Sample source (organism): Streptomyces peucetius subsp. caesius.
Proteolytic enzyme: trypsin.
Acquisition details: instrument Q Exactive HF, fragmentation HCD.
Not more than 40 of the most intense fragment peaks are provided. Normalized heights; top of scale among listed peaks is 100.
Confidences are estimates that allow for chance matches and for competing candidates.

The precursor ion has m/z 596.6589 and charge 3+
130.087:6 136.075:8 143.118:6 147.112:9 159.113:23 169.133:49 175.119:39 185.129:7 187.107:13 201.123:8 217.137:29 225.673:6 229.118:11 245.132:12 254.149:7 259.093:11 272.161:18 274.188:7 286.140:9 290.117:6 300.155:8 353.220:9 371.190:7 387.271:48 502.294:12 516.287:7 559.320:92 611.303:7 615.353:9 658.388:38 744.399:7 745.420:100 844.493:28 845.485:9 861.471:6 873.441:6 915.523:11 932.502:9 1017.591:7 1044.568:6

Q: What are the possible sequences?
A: LMSALVEEAVSVGDLVR
Assignment confidence: 99%

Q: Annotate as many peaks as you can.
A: 745.420 y7 | 559.320 y5 | 387.271 y3 | 175.119 y1 | 658.388 y6 | 217.137 a2 | 844.493 y8 | 159.113 int. VS-CO | 272.161 int. SAL | 187.107 int. VS | 502.294 y4 | 245.132 b2 | 229.118 int. VE | 259.093 int. EE | 915.523 y9 | 615.353 b6 | 286.140 int. GDL | 201.123 int. VE-CO | 300.155 int. EAV | 254.149 int. SAL-H2O | 274.188 y2 | 185.129 int. AL | 516.287 b5 | 744.399 b7 | 1044.568 y10 | 873.441 b8 | 290.117 int. MSA

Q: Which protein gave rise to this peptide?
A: TrkA family potassium uptake protein (OGH68_28045, A0ABY6ID56), residues 122 to 138.

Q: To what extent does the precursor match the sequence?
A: The calculated m/z comes out at 596.6572, for an error of +2.8 ppm.